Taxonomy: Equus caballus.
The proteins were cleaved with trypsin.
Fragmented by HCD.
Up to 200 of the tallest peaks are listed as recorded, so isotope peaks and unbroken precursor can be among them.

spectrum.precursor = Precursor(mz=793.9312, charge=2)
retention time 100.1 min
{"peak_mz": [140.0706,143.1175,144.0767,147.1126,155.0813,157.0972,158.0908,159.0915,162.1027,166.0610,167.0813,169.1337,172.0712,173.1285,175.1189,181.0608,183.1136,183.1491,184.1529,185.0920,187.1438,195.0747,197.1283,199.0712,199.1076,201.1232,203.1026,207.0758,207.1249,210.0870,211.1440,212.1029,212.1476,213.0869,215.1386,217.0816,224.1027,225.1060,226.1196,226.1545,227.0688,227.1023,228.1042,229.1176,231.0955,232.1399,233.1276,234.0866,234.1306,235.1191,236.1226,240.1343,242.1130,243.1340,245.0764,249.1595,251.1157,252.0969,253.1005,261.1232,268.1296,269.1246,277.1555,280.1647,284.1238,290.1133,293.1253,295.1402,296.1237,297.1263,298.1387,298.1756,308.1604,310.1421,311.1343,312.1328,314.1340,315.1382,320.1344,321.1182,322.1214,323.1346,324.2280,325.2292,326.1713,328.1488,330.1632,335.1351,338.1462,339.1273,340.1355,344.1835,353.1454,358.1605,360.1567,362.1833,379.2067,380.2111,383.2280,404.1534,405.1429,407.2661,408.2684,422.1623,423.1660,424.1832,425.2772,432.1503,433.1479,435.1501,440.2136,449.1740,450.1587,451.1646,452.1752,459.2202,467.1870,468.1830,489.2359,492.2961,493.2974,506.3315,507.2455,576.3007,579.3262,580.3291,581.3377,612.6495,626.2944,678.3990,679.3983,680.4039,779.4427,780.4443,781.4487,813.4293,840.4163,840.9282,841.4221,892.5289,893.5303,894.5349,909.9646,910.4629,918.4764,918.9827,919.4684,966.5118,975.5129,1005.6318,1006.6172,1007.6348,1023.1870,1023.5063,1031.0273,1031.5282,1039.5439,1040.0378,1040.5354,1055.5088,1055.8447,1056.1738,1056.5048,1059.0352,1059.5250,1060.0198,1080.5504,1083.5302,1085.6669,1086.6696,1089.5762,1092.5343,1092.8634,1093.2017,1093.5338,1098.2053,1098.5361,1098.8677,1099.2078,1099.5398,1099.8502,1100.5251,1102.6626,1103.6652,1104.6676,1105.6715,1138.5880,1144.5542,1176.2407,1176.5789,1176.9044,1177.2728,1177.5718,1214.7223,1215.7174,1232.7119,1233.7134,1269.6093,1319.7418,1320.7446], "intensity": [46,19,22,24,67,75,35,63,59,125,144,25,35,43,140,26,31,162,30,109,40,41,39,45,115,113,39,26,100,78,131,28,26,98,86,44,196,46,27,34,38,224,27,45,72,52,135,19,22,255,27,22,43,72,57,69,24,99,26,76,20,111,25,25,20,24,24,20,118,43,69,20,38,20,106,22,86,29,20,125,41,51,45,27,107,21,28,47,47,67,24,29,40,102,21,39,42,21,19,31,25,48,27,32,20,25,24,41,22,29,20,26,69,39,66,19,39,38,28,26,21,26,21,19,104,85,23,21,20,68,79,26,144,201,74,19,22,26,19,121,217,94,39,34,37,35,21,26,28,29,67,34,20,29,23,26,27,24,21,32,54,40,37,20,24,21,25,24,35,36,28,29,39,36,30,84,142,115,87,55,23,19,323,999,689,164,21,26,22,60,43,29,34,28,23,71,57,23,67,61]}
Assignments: 175.1189 y1 +R, 232.1399 y2 +G, 379.2067 y3 +F, 492.2961 y4 +L, 579.3262 y5 +S, 678.3990 y6 +V, 779.4427 y7 +T, 892.5289 y8 +L, 1102.6626 y10 +PI, 172.0712 b2 +NG, 269.1246 b3 +P, 158.0908 y1-NH3, 362.1833 y3-NH3, 251.1157 b3-H2O, 252.0969 b3-NH3, 338.1462 b4-H2O, 339.1273 b4-NH3, 467.1870 b5-H2O, 144.0767 a2, 253.1005 b3-NH3 isotope, 380.2111 y3 isotope
Top hit: NGPSEPILTVSLFGR 99%
Chemical formula: C71H115N19O22
Mass error: +0.9 ppm
Bonds covered: 11 of 14
Protein match: Vanin 2 (VNN1, A0A5F5Q314)
Species: Equus caballus
Precursor neutral mass: 1585.848 Da
Order taken from the database: N1-G2, S4-E5, P6-I7